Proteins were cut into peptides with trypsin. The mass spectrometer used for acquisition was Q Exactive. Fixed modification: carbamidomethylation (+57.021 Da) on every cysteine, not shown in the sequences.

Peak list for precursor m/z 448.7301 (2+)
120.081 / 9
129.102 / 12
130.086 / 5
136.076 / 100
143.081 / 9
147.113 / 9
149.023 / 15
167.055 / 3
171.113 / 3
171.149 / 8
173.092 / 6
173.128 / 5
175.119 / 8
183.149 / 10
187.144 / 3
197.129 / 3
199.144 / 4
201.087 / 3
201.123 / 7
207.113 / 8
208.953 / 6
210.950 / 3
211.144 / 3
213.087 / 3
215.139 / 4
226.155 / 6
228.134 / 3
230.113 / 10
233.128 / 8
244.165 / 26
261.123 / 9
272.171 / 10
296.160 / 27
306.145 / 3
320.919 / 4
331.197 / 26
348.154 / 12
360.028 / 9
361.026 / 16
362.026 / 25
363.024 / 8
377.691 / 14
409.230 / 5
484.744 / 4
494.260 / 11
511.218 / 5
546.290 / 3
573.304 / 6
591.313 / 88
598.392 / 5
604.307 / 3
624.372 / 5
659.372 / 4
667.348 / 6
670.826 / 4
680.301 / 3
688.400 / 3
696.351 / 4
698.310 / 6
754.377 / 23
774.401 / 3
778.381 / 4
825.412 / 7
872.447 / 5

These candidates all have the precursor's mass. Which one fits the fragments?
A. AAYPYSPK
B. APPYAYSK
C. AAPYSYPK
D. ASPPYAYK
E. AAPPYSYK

A fits best.

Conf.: confident
Peak identities: 129.102 = y1-H2O | 130.086 = y1-NH3 | 136.076 = immonium Y | 143.081 = b2 | 147.113 = y1 | 226.155 = y2-H2O | 233.128 = internal YP-CO | 244.165 = y2 | 261.123 = internal YP | 296.160 = y5^2 | 306.145 = b3 | 331.197 = y3 | 348.154 = internal PYS | 377.691 = y6^2 | 494.260 = y4 | 511.218 = internal YPYS | 573.304 = y5-H2O | 591.313 = y5 | 754.377 = y6 | 825.412 = y7